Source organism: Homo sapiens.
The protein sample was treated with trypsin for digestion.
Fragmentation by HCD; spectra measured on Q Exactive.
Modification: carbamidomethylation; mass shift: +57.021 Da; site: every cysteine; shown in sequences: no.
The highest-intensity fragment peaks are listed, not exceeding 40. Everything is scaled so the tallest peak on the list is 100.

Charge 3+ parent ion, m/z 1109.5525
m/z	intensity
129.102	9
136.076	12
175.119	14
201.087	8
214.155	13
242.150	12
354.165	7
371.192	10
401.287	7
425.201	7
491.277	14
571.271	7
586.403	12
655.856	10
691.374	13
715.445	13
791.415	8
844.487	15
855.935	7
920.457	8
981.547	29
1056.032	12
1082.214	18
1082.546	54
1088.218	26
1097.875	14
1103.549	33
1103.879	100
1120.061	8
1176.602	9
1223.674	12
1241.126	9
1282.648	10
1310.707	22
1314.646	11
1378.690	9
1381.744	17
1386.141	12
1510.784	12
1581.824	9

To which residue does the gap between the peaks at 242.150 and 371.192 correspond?
The peaks are 129.042 apart, matching glutamate (E) with residue mass 129.043.

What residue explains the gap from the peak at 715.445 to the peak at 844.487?
Gap: 129.042 | Match: glutamate (E) | Residue mass: 129.043

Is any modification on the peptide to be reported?
Yes. The peptide carries the following: oxidation on M7.

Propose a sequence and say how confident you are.
QLEAEKM(+15.99)ELQSALEEAEASLEHEEGKILR [99%]

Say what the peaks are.
y1: 175.119
y3: 401.287
y5: 586.403
y6: 715.445
y7: 844.487
y8: 981.547
y8++: 491.277
y10: 1223.674
y11: 1310.707
y11++: 655.856
y12: 1381.744
y12++: 691.374
y13: 1510.784
y14: 1581.824
y14++: 791.415
y15++: 855.935
y16++: 920.457
y19++: 1056.032
y20++: 1120.061
y21++: 1176.602
y22++: 1241.126
y23++: 1314.646
y24++: 1378.690
b2: 242.150
b3: 371.192
b5: 571.271
y23-CH4SO++: 1282.648
b3-NH3: 354.165
b4-NH3: 425.201
a2: 214.155
prec-CH4SO+++: 1088.218
prec-H2O+++: 1103.549
prec-NH3+++: 1103.879
EA internal: 201.087